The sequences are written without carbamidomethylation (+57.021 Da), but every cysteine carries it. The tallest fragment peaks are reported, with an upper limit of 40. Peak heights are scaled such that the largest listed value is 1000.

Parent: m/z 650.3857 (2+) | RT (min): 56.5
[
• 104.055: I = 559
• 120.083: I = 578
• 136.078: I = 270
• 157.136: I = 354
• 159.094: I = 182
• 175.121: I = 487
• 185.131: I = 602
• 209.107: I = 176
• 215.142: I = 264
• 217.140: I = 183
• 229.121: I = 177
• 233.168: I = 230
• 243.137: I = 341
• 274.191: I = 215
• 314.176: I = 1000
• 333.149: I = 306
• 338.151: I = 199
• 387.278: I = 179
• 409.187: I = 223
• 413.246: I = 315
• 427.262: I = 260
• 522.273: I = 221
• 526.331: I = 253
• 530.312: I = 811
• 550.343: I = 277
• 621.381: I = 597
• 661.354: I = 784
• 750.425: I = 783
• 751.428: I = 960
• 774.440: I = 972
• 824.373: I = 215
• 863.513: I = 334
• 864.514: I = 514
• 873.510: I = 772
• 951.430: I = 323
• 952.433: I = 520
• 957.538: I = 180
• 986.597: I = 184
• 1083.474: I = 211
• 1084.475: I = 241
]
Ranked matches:
1) IAEIVLMGGALGR (confidence 99%)
Formula: C57H102N16O16S; Precursor mass error: +14.5 ppm; Cleavages seen: 7 of 12; Stretches of unproven order: I1-A2, G8-G12
Interpreted peaks: immonium M (104.055); a2 (157.136); y1 (175.121); b2 (185.131); int(EI-CO) (215.142); int(EI) (243.137); b3 (314.176); int(AEIV) (413.246); b4 (427.262); b5 (526.331); y6 (530.312); y7 (661.354); y8 (774.440); y9 (873.510); y10 (986.597)
Probable second peptide in the scan: AHEALGEDAGMIEAYLVR (3+, m/z 649.00): b2 (209.107); y2 (274.191); b3 (338.151); y3 (387.278); b4 (409.187); b5 (522.273); y4 (550.343); y5 (621.381); y6 (750.425); y7 (863.513); b10 (951.430)

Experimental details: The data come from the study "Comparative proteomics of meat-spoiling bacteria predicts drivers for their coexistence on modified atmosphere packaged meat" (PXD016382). The sample: material: bacterial cells; medium: meat simulation medium; time: exponential growth phase. Enzymatic digestion was performed using trypsin. How were the spectra acquired? On Q Exactive HF-X, using HCD.